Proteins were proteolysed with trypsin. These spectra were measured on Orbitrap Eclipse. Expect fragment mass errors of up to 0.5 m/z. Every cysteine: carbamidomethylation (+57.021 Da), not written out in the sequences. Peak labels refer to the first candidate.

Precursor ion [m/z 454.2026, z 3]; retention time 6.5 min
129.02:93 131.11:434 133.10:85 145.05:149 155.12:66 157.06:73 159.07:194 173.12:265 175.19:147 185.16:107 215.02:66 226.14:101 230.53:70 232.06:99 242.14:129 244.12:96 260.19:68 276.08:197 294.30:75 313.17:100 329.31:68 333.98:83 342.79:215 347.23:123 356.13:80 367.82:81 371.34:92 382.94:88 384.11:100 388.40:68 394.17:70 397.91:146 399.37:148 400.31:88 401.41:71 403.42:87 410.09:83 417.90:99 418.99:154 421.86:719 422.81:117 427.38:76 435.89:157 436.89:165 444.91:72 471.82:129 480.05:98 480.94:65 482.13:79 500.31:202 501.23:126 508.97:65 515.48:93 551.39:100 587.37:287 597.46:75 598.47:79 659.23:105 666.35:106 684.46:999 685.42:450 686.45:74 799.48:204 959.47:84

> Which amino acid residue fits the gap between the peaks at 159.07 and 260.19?
The gap comes to 101.12. The residue that fits is threonine (T), residue mass 101.05.

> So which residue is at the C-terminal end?
It is arginine (R).

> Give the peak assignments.
131.11: a2; 159.07: b2; 175.19: y1; 242.14: b3-H2O; 260.19: b3; 313.17: b4-H2O; 342.79: y6++; 399.37: y3; 500.31: y4; 551.39: y10++; 587.37: y5; 684.46: y6; 685.42: y6 isotope; 799.48: y7; 959.47: y8

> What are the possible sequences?
SATAACDPSTSHR (0.99)

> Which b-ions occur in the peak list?
b2 and b3.

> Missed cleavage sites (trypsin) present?
No, none.

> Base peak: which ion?
The ion at m/z 684.46 is y6, corresponding to the last 6 residues (PSTSHR), charge 1+.